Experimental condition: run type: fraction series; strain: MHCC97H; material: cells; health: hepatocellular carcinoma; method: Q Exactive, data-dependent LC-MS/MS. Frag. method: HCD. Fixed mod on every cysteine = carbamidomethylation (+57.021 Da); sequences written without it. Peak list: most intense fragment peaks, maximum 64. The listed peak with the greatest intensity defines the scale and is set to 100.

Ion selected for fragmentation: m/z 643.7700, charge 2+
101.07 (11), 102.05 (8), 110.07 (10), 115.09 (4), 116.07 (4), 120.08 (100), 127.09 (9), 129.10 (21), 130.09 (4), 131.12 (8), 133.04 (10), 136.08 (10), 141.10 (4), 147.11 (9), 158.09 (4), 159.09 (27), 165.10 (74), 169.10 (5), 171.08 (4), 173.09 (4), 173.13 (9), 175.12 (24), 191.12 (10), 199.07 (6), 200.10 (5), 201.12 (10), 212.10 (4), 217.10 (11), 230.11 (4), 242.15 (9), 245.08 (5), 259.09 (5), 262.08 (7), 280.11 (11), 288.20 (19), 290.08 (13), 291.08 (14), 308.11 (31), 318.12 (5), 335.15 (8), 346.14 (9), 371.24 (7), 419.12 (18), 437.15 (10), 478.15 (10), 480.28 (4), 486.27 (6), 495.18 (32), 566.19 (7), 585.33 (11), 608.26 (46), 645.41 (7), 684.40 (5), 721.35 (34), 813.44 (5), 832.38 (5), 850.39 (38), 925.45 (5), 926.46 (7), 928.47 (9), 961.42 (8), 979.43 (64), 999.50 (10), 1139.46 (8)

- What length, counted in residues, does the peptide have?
  Peptide length = 9 residues.

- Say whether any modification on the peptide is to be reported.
  The answer is no.

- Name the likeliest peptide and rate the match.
  FCEEIICCR
Confidence: near certain

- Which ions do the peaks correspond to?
  175.12 y1 +R
335.15 y2 +C
495.18 y3 +C
608.26 y4 +I
721.35 y5 +I
850.39 y6 +E
979.43 y7 +E
1139.46 y8 +C
308.11 b2 +FC
437.15 b3 +E
566.19 b4 +E
158.09 y1-NH3
318.12 y2-NH3
478.15 y3-NH3
832.38 y6-H2O
961.42 y7-H2O
280.11 a2
259.09 internal-EE
262.08 internal-CE-CO
290.08 internal-CE
419.12 internal-CEE
102.05 immonium E
120.08 immonium F
133.04 immonium C(cam)